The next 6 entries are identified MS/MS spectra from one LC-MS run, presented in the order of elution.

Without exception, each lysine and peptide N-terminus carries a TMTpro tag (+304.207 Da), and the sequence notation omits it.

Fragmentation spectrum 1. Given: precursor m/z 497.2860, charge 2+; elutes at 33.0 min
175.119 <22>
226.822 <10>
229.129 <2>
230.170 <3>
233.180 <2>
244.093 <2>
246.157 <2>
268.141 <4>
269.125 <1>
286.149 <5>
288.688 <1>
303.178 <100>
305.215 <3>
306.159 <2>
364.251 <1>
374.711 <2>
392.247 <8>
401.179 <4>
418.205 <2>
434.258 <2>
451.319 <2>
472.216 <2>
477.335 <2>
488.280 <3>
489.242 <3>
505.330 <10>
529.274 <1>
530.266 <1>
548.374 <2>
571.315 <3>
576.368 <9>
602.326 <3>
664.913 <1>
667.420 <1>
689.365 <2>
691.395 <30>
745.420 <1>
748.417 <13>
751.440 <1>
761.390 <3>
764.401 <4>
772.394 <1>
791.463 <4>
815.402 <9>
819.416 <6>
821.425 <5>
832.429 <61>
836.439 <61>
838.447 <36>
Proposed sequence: SLADGAR
How sure: very high
Close rivals: none close
Annotation: y1 at 175.119 | y2 at 246.157 | y3 at 303.178 | y4 at 418.205 | y5 at 489.242 | y6 at 602.326 | b1 at 392.247 | b2 at 505.330 | b3 at 576.368 | b4 at 691.395 | b5 at 748.417 | y2-NH3 at 229.129 | y3-NH3 at 286.149 | y4-NH3 at 401.179 | y5-NH3 at 472.216 | a1 at 364.251 | a2 at 477.335 | a3 at 548.374 | prec-H2O^2+ at 488.280 | internal ADG at 244.093 | whole tag at 305.215

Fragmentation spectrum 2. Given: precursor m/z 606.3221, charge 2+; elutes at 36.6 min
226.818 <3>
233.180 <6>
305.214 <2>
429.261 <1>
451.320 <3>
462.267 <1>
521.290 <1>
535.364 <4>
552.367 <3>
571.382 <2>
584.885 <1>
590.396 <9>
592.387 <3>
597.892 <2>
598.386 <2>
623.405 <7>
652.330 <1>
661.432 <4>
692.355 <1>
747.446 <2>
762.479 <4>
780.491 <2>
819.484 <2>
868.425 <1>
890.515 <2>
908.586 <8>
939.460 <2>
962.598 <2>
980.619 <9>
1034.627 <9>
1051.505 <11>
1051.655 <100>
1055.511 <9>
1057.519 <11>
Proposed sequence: SEMTNAVR
How sure: high
Close rivals: none close
Annotation: b2 at 521.290 | b3 at 652.330 | whole tag at 305.214

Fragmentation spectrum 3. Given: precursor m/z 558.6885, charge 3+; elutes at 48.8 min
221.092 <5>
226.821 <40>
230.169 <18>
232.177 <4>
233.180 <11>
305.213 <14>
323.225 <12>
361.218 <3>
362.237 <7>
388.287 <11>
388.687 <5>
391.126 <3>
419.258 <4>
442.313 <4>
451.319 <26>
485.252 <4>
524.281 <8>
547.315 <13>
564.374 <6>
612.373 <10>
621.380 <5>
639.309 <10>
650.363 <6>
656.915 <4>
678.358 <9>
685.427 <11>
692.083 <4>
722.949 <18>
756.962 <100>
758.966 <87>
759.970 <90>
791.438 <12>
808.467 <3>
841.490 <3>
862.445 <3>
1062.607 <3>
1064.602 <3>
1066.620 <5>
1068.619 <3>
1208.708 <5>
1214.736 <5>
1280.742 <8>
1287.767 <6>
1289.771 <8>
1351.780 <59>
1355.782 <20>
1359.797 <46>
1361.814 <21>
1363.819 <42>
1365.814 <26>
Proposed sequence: GGQMLKK
How sure: high
Close rivals: none close
Annotation: y1 at 451.319 | y2^2+ at 442.313 | y4^2+ at 564.374 | y6^2+ at 656.915 | b1 at 362.237 | b2 at 419.258 | b3 at 547.315 | b4 at 678.358 | b5 at 791.438 | b6^2+ at 612.373 | a4 at 650.363 | whole tag at 305.213

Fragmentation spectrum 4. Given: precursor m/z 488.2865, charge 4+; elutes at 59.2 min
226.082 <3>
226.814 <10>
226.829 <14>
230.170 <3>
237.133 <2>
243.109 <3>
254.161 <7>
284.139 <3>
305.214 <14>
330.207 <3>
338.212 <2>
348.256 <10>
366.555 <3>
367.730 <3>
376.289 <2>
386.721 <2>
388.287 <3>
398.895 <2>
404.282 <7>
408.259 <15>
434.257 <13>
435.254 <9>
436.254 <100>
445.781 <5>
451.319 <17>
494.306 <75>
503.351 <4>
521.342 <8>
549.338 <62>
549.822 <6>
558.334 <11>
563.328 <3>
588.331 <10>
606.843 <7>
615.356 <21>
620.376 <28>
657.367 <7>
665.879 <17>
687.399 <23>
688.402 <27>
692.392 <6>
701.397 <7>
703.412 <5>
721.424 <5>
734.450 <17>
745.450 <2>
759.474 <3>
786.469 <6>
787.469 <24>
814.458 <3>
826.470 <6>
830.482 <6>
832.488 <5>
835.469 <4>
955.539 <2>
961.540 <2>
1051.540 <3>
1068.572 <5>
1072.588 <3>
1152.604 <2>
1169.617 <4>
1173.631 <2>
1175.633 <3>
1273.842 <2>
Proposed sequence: MIATNQPRPWK
How sure: very high
Close rivals: none close
Annotation: y1 at 451.319 | y3 at 734.450 | y3^2+ at 367.730 | y4^2+ at 445.781 | y5^2+ at 494.306 | y6^2+ at 558.334 | y7^2+ at 615.356 | y8^2+ at 665.879 | y9^2+ at 701.397 | b1 at 436.254 | b2 at 549.338 | b3 at 620.376 | b4 at 721.424 | b5 at 835.469 | b9^2+ at 657.367 | y6-NH3^2+ at 549.822 | y7-NH3^2+ at 606.843 | y9-H2O^2+ at 692.392 | b4-H2O at 703.412 | a1 at 408.259 | a2 at 521.342 | internal NQ at 243.109 | internal PR at 254.161 | internal PW at 284.139 | whole tag at 305.214

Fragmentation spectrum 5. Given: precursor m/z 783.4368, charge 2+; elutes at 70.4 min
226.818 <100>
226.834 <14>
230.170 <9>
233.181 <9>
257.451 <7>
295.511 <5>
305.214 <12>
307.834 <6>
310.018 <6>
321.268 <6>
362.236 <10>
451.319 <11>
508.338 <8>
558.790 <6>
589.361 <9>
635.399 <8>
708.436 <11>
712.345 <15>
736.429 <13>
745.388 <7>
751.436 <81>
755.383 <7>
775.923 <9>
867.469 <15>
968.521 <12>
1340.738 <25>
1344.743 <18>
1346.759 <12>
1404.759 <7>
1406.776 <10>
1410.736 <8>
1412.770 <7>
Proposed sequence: GLNFMTM(+15.99)K
How sure: high
Close rivals: none close
Annotation: y1 at 451.319 | b1 at 362.236 | b3 at 589.361 | b4 at 736.429 | b5 at 867.469 | b6 at 968.521 | y3-CH4SO at 635.399 | a4 at 708.436 | prec-CH4SO^2+ at 751.436 | whole tag at 305.214

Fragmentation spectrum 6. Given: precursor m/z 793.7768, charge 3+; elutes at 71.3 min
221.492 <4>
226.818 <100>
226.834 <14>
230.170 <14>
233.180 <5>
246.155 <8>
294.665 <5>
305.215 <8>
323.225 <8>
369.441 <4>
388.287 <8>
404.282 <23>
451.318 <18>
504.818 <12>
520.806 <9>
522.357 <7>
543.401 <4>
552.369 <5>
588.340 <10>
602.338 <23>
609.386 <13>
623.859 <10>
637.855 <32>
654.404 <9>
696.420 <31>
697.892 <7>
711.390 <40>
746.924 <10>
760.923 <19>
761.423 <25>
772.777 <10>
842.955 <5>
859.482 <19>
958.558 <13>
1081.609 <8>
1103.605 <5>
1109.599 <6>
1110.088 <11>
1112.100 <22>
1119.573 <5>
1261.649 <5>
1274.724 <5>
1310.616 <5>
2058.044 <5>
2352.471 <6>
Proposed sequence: DKGMYAFVYSGTK
How sure: very high
Close rivals: none close
Annotation: y1 at 451.318 | y2 at 552.369 | y3 at 609.386 | y4 at 696.420 | y5 at 859.482 | y6 at 958.558 | b4^2+ at 520.806 | b5^2+ at 602.338 | b6^2+ at 637.855 | b7^2+ at 711.390 | b8^2+ at 760.923 | whole tag at 305.215 | b8^2+ iso1 at 761.423

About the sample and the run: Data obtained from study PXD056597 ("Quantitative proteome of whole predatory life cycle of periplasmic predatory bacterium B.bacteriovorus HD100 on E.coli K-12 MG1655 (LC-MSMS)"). Organism: Bdellovibrio bacteriovorus HD100. Sample details: strain: HD100 and K-12 MG1655; material: cell pellet; genotype: wild type; medium: Ca/HEPES buffer. The protease used was trypsin. Spectra from Orbitrap Fusion Lumos.